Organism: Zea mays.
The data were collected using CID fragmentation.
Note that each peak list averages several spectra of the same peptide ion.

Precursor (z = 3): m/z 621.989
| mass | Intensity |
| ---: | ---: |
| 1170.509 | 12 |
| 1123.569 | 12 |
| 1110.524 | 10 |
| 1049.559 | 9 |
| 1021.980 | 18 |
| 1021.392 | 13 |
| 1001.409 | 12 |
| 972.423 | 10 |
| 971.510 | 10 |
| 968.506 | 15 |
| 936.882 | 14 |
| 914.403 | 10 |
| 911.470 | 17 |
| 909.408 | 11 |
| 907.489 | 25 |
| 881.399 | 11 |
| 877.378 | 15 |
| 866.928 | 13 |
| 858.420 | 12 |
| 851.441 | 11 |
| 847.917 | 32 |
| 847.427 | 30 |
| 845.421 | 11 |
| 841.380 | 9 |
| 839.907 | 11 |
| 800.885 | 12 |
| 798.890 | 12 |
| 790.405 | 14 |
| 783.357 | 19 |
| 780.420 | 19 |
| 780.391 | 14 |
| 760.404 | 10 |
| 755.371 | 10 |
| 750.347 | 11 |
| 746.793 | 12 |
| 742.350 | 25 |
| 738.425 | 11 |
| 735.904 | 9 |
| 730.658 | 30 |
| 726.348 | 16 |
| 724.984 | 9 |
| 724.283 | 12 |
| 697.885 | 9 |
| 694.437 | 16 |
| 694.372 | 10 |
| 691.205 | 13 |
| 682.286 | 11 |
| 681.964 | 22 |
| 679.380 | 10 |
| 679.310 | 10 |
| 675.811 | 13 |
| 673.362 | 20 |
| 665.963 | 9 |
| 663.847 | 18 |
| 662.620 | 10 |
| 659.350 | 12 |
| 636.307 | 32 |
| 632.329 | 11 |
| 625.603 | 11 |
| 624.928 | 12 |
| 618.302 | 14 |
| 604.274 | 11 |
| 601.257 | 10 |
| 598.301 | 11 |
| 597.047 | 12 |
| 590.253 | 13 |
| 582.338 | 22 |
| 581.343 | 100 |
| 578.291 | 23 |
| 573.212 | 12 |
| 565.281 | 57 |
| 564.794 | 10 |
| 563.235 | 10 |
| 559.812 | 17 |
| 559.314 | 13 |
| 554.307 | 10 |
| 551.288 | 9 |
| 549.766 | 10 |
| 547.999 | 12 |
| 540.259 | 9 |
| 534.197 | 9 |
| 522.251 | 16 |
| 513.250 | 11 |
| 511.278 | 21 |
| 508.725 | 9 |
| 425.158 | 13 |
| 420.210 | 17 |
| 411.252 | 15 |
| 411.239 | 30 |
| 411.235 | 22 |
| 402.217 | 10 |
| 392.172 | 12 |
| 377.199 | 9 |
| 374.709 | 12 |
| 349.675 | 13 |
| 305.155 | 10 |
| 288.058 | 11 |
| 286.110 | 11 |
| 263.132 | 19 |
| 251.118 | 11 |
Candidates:
#1 AVPLVDDWGGC(+57.02)IGIVHR (very strong, 99%)
Modifications: carbamidomethylation on C11 | Elemental formula: C83H130N24O23S
What each peak is: 411.252: y3; 565.281: y15 3+; 581.343: y5; 582.338: y5 M+1; 598.301: y16 3+; 694.437: y6; 742.350: y13 2+; 790.405: y14-NH3 2+; 798.890: y14 2+; 845.421: b16 2+; 847.427: y15 2+; 847.917: y15 2+ M+1; 911.470: y8; 968.506: y9; 1170.509: b11